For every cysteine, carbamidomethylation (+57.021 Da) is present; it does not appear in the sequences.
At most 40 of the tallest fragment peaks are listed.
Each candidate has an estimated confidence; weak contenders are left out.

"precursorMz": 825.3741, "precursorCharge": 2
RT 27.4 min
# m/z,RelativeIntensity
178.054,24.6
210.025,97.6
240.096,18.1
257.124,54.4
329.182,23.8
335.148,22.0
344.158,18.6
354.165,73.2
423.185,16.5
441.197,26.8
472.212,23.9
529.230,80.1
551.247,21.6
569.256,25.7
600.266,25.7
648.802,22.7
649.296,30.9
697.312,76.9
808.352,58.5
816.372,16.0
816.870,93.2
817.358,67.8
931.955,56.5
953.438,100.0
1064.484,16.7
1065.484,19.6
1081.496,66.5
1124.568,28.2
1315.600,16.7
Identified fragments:
  335.148 y2 +CR
  472.212 y3 +H
  529.230 y4 +G
  600.266 y5 +A
  953.438 y8 +QPQ
  1081.496 y9 +Q
  648.802 y11 2+ +SQ
  354.165 b3 +[Gln->pyro-Glu]-QEL
  441.197 b4 +S
  569.256 b5 +Q
  697.312 b6 +Q
  1315.600 b12
  423.185 b4-H2O
  551.247 b5-H2O
  808.352 b7-NH3
  649.296 b12-H2O 2+
  816.372 prec-H2O 2+
  816.870 prec-NH3 2+
  257.124 QQ internal
  329.182 LSQ internal
  344.158 SQQ internal
ID: [Gln->pyro-Glu]-QELSQQQPQAGHCR
Assignment confidence: 98%
Mods: cyclisation to pyroglutamate on the N-terminus; Chemical formula: C66H104N24O24S; Calculated mass: 1648.7376 Da; Error: -2.4 ppm; Share of listed intensity explained: 73%; Bonds covered: 8 of 13; Protein match: E3 ubiquitin-protein ligase SMURF2 (SMURF2, Q9HAU4); Organism: Homo sapiens; Neutral mass: 1648.734 Da; Order not shown by the fragments: Q1-L3, Q7-Q9, C13-R14

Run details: Taxon: Homo sapiens. Recorded for this sample: strain: HEK293T; material: cells; genotype: FLAG-KAP1 overexpression. Proteins were subjected to digestion with trypsin. The peptide ions were fragmented by HCD; the mass spectrometer was Q Exactive.